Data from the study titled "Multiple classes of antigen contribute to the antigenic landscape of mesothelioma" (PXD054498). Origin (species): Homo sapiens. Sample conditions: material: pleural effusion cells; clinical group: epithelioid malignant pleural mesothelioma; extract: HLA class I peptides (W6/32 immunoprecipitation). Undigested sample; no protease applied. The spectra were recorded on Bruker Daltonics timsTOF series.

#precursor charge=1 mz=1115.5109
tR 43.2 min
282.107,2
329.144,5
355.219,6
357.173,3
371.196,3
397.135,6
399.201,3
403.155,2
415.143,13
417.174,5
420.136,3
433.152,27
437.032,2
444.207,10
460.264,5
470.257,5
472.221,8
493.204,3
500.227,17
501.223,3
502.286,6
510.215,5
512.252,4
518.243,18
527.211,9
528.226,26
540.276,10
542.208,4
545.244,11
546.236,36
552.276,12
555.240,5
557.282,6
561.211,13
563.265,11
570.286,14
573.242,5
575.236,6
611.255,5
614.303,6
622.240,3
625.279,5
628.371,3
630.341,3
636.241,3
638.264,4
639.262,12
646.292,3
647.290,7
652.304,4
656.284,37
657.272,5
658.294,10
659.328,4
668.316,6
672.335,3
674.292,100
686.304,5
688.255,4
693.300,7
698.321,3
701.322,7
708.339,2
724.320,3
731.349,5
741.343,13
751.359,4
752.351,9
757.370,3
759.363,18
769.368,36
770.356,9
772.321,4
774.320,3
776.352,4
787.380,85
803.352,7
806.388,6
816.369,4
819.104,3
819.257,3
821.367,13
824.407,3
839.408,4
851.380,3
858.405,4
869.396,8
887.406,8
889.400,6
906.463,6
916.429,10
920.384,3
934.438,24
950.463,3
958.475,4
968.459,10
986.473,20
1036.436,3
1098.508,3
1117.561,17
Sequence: ETSDIQIFY [confident]
Modified residues: none | Formula: C51H74N10O18 | Precursor error: -13.1 ppm | Matched intensity: 53% | Backbone bonds with an ion: 6 of 8 | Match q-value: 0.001 | Organism: Homo sapiens | Observed mass: 1114.504 Da
Annotated peaks:
- 329.14: y2
- 357.17: int DIQ
- 415.14: b4-18
- 433.15: b4
- 444.21: int SDIQ
- 470.26: int DIQI
- 518.24: a5
- 528.23: b5-18
- 546.24: b5
- 552.28: y4-18
- 570.29: y4
- 646.29: a6
- 656.28: b6-18
- 657.27: b6-17
- 674.29: b6
- 769.37: b7-18
- 770.36: b7-17
- 787.38: b7
- 916.43: b8-18
- 934.44: b8
- 968.46: y8-18
- 986.47: y8